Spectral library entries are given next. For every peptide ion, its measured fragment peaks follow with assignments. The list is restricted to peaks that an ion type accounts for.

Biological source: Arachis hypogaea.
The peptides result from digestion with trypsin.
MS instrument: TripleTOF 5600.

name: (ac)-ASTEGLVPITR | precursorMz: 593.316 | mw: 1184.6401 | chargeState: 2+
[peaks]
175.118 134 "y1"
183.076 85 "b2-H2O"
259.140 107 "y2-NH3"
276.166 76 "y2"
284.128 249 "b3-H2O"
302.137 122 "b3"
375.150 75 "int(STEG)"
413.158 96 "b4-H2O"
434.246 81 "y8-NH3++"
469.277 210 "y4-NH3"
470.196 91 "b5-H2O"
486.306 1000 "y4"
488.194 188 "b5"
585.378 165 "y5"
698.458 96 "y6"
755.472 802 "y7"
884.515 257 "y8"
END
Est. probability: 0.99

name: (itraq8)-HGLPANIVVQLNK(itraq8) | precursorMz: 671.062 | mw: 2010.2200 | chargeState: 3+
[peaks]
110.071 83 "immonium H"
228.132 153 "int(NI)"
250.149 91 "b2++"
283.140 127 "int(PAN)"
305.212 210 "tag ion"
442.263 135 "b1"
451.316 525 "y1"
499.283 278 "b2"
504.313 163 "b7++"
548.331 71 "y2-NH3"
565.372 307 "y2"
584.379 83 "a3"
612.377 119 "b3"
678.446 245 "y3"
780.459 123 "b5"
789.480 91 "y4-NH3"
806.490 195 "y4"
894.507 1000 "b6"
905.578 254 "y5"
1004.651 88 "y6"
1007.581 792 "b7"
1106.655 230 "b8"
1205.711 68 "b9"
END
Est. probability: 0.99

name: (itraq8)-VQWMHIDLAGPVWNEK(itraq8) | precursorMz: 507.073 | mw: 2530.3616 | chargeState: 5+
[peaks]
110.070 364 "immonium H"
127.083 94 "int(GP-CO)"
155.079 119 "int(GP)"
159.090 1000 "immonium W"
269.105 94 "int(MH)"
305.210 340 "tag ion"
366.181 118 "int(HID)"
376.286 104 "a1"
382.190 54 "int(MHI)"
404.278 325 "b1"
451.324 63 "y1"
532.329 260 "b2"
550.298 62 "b6++"
562.348 94 "y2-H2O"
580.364 118 "y2"
607.838 89 "b7++"
664.358 78 "b8++"
677.367 78 "y3-NH3"
694.397 141 "y3"
718.405 51 "b3"
849.457 298 "b4"
880.467 71 "y4"
986.510 183 "b5"
1214.625 389 "b7"
1299.716 56 "y9-H2O"
1455.780 109 "b10"
END
Est. probability: 0.99

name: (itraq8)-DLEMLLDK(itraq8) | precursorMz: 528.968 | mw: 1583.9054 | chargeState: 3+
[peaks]
104.053 63 "immonium M"
217.135 80 "int(ML-CO)"
245.130 30 "int(ML)"
305.211 72 "tag ion"
420.236 729 "b1"
451.315 374 "y1"
505.323 59 "a2"
533.324 263 "b2"
566.343 203 "y2"
634.375 108 "a3"
662.364 1000 "b3"
679.424 134 "y3"
765.403 84 "a4"
793.403 408 "b4"
878.499 28 "a5"
906.477 84 "b5"
906.527 31 "y5-NH3"
END
Est. probability: 0.99